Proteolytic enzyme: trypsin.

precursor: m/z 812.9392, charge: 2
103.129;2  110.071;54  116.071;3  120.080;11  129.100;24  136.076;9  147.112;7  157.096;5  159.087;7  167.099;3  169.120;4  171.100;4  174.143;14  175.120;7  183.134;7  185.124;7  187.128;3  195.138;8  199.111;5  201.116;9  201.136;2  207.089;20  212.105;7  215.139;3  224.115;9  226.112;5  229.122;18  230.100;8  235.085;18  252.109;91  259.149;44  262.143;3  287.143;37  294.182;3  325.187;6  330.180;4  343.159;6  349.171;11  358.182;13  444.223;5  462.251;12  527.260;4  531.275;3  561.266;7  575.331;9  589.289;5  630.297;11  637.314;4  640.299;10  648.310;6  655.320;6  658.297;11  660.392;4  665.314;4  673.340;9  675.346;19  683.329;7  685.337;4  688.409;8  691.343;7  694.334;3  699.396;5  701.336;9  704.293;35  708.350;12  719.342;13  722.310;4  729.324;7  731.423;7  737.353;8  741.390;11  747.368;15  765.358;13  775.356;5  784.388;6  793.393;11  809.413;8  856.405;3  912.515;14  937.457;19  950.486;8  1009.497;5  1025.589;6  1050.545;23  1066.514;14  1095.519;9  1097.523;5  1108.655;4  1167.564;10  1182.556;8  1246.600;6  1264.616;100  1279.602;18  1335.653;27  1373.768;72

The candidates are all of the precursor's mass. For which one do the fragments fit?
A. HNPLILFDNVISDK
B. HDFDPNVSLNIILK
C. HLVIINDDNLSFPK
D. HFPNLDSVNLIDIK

Selected: A, HNPLILFDNVISDK. Compare the matched b and y ions: 10 for A, 1 for B, 1 for C and 1 for D.

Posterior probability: 99%
Peak identities:
147.11 y1 +K
262.14 y2 +D
349.17 y3 +S
937.46 y8
1050.55 y9 +L
1373.77 y12 +PLI
252.11 b2 +HN
462.25 b4 +PL
575.33 b5 +I
688.41 b6 +L
235.09 b2-NH3
224.12 a2
325.19 internal NPL
110.07 H immonium
120.08 F immonium